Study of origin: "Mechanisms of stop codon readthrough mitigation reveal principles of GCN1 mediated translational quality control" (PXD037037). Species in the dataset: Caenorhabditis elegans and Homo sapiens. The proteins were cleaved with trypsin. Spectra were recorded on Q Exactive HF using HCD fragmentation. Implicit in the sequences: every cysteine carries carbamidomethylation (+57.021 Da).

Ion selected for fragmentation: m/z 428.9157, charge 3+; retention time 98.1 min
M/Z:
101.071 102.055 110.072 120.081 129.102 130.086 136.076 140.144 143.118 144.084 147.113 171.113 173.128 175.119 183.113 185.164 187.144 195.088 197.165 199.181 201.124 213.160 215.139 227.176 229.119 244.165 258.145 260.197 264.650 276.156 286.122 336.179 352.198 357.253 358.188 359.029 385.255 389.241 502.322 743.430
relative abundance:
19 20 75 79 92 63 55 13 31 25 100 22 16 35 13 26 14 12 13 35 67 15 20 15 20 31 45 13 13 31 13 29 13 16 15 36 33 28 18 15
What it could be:
* TIHGFQVLIEK 0.99
PTMs: none; Elemental formula: C60H97N15O16; Matched intensity: 50%; Backbone bonds with an ion: 6 of 10; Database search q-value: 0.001; Species: Caenorhabditis elegans; Neutral mass: 1283.725 Da; Stretches of unproven order: T1-I2, G4-V7
Identified fragments: 101.071: Q immonium; 102.055: E immonium; 110.072: H immonium; 120.081: F immonium; 129.102: y1-H2O; 130.086: y1-NH3; 147.113: y1; 187.144: a2; 215.139: b2; 258.145: y2-H2O; 276.156: y2; 352.198: b3; 389.241: y3; 502.322: y4